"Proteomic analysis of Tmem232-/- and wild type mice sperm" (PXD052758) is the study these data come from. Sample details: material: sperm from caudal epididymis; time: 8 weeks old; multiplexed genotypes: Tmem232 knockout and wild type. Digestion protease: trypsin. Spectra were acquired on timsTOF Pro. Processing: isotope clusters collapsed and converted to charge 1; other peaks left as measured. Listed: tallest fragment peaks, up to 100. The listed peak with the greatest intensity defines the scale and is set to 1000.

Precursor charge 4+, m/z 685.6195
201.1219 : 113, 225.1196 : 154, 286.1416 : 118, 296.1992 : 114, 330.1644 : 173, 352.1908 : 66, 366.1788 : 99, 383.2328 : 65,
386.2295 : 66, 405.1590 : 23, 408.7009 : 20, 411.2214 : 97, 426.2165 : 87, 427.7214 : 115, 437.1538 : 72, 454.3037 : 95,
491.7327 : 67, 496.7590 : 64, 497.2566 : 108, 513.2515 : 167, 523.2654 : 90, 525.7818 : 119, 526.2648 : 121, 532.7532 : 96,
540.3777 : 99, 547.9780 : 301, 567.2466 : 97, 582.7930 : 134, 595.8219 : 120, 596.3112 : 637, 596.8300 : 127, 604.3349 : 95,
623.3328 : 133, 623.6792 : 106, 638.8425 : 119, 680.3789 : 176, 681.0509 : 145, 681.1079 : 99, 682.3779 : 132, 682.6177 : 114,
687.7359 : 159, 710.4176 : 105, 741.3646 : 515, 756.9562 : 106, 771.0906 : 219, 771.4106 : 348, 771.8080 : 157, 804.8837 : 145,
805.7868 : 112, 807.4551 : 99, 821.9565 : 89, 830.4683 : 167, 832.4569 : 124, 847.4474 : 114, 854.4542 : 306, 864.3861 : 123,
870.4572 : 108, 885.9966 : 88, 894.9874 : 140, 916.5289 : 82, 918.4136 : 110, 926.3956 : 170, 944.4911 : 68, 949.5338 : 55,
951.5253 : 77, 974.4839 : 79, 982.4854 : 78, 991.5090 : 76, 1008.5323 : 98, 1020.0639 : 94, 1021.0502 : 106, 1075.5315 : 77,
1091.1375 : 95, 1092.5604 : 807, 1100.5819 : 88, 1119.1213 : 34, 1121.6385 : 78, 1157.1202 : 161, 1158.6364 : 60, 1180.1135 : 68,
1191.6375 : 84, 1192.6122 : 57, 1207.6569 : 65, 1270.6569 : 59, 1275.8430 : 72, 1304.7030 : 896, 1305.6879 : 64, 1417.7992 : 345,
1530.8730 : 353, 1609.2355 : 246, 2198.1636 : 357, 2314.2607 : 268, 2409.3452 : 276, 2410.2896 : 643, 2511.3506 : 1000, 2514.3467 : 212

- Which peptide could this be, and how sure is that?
  1) DLTVLC[+57.0215]HLEQLLLVTHLDLSHNR | confident, 99%

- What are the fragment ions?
  2511.35 (y21) | 1304.70 (y11) | 1092.56 (y9) | 2410.29 (y20) | 596.31 (y10(2+)) | 741.36 (y6) | 2198.16 (y18) | 1530.87 (y13) | 1417.80 (y12) | 854.45 (y7) | 2314.26 (b20) | 771.09 (y19(3+)) | 330.16 (b3) | 513.25 (y4) | 427.72 (y7(2+)) | 201.12 (a2) | 681.11 (parent-18(4+)) | 366.18 (int(HLD)) | 411.22 (b4-18) | 426.22 (y3) | 1191.64 (y10) | 974.48 (y8-17) | 1075.53 (y9-17) | 991.51 (y8)

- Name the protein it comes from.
  Geranylgeranyl transferase type-2 subunit alpha (Rabggta, Q9JHK4), residues 452 to 474.

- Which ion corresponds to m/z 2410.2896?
  At m/z 2410.2896: y20, corresponding to the last 20 residues (VLCHLEQLLLVTHLDLSHNR), charge 1+.

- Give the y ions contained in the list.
  y3, y4, y6, y7, y8, y9, y10, y11, y12, y13, y18, y19, y20 and y21.

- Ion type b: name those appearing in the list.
  b3 and b20.